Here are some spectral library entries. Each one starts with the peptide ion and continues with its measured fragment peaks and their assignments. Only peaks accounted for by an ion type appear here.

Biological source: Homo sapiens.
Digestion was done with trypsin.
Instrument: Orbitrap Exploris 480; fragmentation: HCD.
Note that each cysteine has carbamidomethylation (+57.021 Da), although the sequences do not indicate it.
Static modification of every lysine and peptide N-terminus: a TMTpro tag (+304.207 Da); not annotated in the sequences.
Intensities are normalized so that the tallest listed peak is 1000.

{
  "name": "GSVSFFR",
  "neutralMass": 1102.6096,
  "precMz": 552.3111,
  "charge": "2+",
  "peaks": [[120.08, 1000, "imm. F"], [175.12, 882, "y1"], [635.37, 500, "b4"], [305.16, 293, "y2-NH3"], [782.44, 274, "b5"], [158.09, 242, "y1-NH3"], [548.33, 218, "b3"], [617.36, 210, "b4-H2O"], [449.27, 176, "b2"], [754.44, 165, "a5"], [764.42, 130, "b5-H2O"], [305.21, 110, "intact tag"], [322.19, 92, "y2"], [112.09, 88, "imm. R-NH3"], [556.29, 82, "y4"], [452.23, 71, "y3-NH3"], [539.26, 69, "y4-NH3"], [469.26, 66, "y3"], [655.36, 64, "y5"], [362.23, 61, "b1"], [543.31, 60, "precursor-H2O 2+"], [520.34, 59, "a3"], [742.39, 53, "y6"]]
}
Confidence: very high

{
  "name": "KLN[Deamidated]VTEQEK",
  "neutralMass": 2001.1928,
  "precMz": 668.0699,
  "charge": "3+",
  "peaks": [[483.32, 1000, "b3 2+"], [451.32, 534, "y1"], [305.21, 517, "intact tag"], [938.51, 373, "y5"], [580.36, 339, "y2"], [1037.58, 335, "y6"], [708.42, 306, "y3"], [647.90, 252, "b6 2+"], [837.46, 225, "y4"], [965.63, 225, "b3"], [711.92, 206, "b7 2+"], [776.44, 200, "b8 2+"], [532.85, 194, "b4 2+"], [1265.69, 155, "y8"], [583.38, 148, "b5 2+"], [1152.60, 140, "y7"], [691.39, 125, "y3-NH3"], [369.26, 123, "b1 2+"], [1294.79, 120, "b6"], [662.07, 110, "precursor-H2O 3+"], [737.52, 103, "b1"], [1064.70, 93, "b4"], [425.81, 79, "b2 2+"]]
}
Confidence: very high

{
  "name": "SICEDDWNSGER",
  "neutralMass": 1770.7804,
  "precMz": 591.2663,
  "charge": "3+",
  "peaks": [[305.21, 1000, "intact tag"], [392.25, 428, "b1"], [159.09, 396, "imm. W"], [505.33, 370, "b2"], [175.12, 271, "y1"], [562.26, 253, "y5"], [748.34, 148, "y6"], [448.21, 142, "y4"], [545.23, 111, "y5-NH3"], [477.33, 110, "a2"], [1024.46, 100, "b6"], [665.36, 89, "b3"], [487.32, 75, "b2-H2O"], [158.09, 71, "y1-NH3"], [978.39, 70, "y8"], [863.36, 64, "y7"], [112.09, 61, "imm. R-NH3"], [794.40, 59, "b4"], [1107.43, 47, "y9"]]
}
Confidence: very high

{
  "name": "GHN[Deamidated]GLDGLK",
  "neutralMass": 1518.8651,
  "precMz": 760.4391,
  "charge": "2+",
  "peaks": [[614.32, 1000, "b3"], [906.55, 959, "y6"], [621.42, 711, "y3"], [451.32, 573, "y1"], [1021.58, 519, "y7"], [899.45, 513, "b6"], [305.21, 436, "intact tag"], [499.29, 400, "b2"], [362.23, 390, "b1"], [110.07, 304, "imm. H"], [736.45, 243, "y4"], [671.34, 220, "b4"], [471.30, 207, "a2"], [956.48, 187, "b7"], [751.44, 101, "precursor-H2O 2+"], [1069.56, 98, "b8"]]
}
Confidence: very high